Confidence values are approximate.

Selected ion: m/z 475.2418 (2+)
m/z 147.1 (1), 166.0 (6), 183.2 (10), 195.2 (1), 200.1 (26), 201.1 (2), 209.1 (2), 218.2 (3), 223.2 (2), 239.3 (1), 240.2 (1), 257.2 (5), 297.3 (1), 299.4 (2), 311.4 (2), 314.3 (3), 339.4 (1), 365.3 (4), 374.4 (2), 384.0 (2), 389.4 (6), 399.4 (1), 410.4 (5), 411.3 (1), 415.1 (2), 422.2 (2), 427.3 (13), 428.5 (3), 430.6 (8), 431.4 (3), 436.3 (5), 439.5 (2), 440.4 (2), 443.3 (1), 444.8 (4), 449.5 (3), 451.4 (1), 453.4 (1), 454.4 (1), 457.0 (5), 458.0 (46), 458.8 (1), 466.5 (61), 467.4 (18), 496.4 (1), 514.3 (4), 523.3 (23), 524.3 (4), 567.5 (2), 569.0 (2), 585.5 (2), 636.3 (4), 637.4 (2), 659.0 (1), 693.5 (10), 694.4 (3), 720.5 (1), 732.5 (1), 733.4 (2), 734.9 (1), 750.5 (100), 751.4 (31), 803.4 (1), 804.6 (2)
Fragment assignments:
* 750.5 = y(8)
* 466.5 = parent-H2O++
* 751.4 = y(8) iso1
* 200.1 = b(2)
* 523.3 = y(5)
* 427.3 = b(5)
* 693.5 = y(7)
* 183.2 = b(2)-NH3
* 436.3 = y(4)
* 410.4 = b(5)-NH3
* 257.2 = b(3)
* 365.3 = y(3)
* 514.3 = b(6)
* 524.3 = y(5) iso1
* 694.4 = y(7) iso1
* 218.2 = y(2)
* 428.5 = b(5) iso1
* 314.3 = b(4)
* 411.3 = b(5)-NH3 iso1
Top hit: AQGGLSAM(+15.99)AK, 0.99
PTMs: oxidation on M8; Mass error: -0.9 ppm; Measured neutral mass: 948.469 Da; Order not fixed by the main ion series: A1-Q2, A9-K10

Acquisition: The study's record names Bathymodiolus thermophilus and Bathymodiolus azoricus. The sample: material: gill tissue. Peptides were generated by digestion with trypsin. Fragments were measured at unit resolution, so match them within 0.5 m/z.